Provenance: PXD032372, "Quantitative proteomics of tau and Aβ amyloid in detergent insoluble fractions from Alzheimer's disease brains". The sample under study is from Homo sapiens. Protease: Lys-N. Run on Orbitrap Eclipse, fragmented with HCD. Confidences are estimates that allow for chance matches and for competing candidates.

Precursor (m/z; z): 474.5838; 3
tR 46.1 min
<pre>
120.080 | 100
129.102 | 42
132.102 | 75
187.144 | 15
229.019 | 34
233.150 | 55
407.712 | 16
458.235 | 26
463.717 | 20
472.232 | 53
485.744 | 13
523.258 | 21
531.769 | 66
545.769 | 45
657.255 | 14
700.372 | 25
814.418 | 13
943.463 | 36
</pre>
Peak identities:
120.080  immonium F
132.102  y1
233.150  y2
407.712  b7 2+
463.717  b8-NH3 2+
472.232  b8 2+
545.769  b9 2+
700.372  b6
814.418  b7
943.463  b8
Sequences that fit:
  KRTNAENEFVTI [99%]
Mods: none | Molecular formula: C61H100N18O21 | Monoisotopic mass: 1420.7310 Da | Share of listed intensity explained: 66% | Backbone bonds with an ion: 6 of 11 | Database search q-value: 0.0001 | Protein: Keratin, type II cytoskeletal 1 (KRT1, P04264) | Protein positions: 276-287 | Precursor neutral mass: 1420.730 Da | Residues whose order the peaks leave open: K1-E6